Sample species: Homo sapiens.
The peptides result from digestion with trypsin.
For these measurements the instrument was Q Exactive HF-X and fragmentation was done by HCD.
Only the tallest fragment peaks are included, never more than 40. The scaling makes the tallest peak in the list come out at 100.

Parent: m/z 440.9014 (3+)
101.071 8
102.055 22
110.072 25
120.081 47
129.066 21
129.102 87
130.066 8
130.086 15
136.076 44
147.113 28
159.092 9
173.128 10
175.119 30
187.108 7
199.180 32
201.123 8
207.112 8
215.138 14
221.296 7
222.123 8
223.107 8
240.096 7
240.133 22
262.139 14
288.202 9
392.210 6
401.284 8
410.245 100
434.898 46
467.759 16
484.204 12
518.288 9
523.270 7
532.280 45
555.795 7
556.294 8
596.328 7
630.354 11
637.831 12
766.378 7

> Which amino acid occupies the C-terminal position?
Residue: arginine (R).

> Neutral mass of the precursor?
1319.682 Da, calculated as (m/z − 1.00728) × 3.

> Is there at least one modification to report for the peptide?
No reportable modification.

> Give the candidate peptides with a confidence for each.
EKEDFRDLIR [99%]

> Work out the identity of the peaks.
175.12 (y1 +R), 288.20 (y2 +I), 401.28 (y3 +L), 410.25 (y6++ +FRD), 467.76 (y7++ +D), 532.28 (y8++ +E), 596.33 (y9++ +K), 523.27 (y8-H2O++), 240.13 (b2-H2O), 484.20 (b4-H2O), 102.06 (a1), 434.90 (parent-H2O+++), 120.08 (immonium F)

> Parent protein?
NEDD8-activating enzyme E1 regulatory subunit (NAE1, Q13564), residues 239 to 248.

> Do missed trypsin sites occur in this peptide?
2 altogether: after K2 and R6.

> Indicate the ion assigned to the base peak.
The m/z 410.245 peak is y6++, meaning the last 6 residues (FRDLIR), charge 2+.